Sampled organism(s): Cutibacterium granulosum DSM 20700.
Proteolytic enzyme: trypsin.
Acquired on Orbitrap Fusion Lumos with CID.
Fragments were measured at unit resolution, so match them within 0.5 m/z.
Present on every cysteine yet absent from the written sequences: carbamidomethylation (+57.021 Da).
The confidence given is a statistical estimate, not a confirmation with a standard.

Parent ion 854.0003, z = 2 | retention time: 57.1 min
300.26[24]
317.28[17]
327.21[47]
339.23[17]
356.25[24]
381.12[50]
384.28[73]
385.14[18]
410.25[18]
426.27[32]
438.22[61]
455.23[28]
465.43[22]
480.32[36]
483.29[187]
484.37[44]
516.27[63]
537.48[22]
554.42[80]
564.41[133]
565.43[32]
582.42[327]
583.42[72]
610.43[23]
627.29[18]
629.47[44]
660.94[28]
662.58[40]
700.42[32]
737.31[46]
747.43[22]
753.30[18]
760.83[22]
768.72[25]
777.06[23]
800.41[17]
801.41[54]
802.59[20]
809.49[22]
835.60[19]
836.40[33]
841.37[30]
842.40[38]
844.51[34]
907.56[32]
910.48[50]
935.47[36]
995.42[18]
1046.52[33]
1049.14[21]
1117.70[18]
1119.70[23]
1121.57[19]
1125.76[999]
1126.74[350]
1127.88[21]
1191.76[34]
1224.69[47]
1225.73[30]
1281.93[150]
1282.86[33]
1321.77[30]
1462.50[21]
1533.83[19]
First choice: VVAGVGVPQVTAIAQAAR
Match confidence: firm
Mods: none | Molecular formula: C75H131N23O22 | Mass error: +1.3 ppm | Intensity explained: 72% | Backbone bonds with an ion: 9 of 17 | Observed mass: 1705.986 Da
Marked peaks:
- y3-NH3, 300.26
- y3, 317.28
- b4, 327.21
- b5, 426.27
- a6, 455.23
- b6-H2O, 465.43
- b6, 483.29
- b6 13C, 484.37
- y5, 516.27
- a7, 554.42
- b7-H2O, 564.41
- b7-H2O 13C, 565.43
- b7, 582.42
- b7 13C, 583.42
- y6, 629.47
- y7, 700.42
- y8, 801.41
- y8 13C, 802.59
- y11, 1125.76
- y11 13C, 1126.74
- b13, 1191.76
- y12, 1224.69
- y12 13C, 1225.73
- y13, 1281.93
- y13 13C, 1282.86